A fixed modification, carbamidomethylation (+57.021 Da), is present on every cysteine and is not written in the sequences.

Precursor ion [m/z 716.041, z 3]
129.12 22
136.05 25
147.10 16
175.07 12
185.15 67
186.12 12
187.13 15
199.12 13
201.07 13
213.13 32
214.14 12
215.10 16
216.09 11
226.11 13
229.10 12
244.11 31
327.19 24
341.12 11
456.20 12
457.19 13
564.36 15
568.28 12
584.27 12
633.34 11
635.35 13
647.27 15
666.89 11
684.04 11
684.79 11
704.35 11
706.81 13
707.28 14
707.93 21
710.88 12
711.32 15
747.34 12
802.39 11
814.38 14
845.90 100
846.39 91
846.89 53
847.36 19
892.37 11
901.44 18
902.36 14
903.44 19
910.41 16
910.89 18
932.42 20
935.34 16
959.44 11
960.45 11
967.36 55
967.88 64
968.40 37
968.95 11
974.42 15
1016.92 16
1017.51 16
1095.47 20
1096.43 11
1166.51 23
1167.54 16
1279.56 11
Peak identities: 129.12 (y1-H2O), 136.05 (Y immonium), 147.10 (y1), 185.15 (a2), 213.13 (b2), 327.19 (b3), 456.20 (b4), 584.27 (y10²⁺), 647.27 (y5), 684.04 (b14-H2O²⁺), 707.28 (b7-H2O), 711.32 (y13²⁺), 747.34 (y14²⁺), 814.38 (b16²⁺), 845.90 (y16²⁺), 901.44 (y17-H2O²⁺), 910.89 (y17²⁺), 932.42 (y8), 967.88 (y18²⁺), 1017.51 (y19²⁺), 1095.47 (y9), 1096.43 (y9 iso1), 1166.51 (y10), 1167.54 (y10 iso1), 1279.56 (y11)
What it could be:
1. IVNEPTAAALAYGLDKENEK: 99%
Mods: none | Elemental formula: C94H152N24O33 | Calculated mass: 2145.0954 Da | Share of listed intensity explained: 46% | Order not fixed by the main ion series: P5-T6, G13-D15, E17-E19

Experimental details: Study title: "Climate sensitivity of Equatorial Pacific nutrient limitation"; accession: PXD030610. Sample details: organism: marine plankton community; material: filtered near-surface seawater particles. Protein digestion was performed with trypsin. Spectrometer: Orbitrap Fusion. The fragment scans are low resolution (about ±0.5 m/z).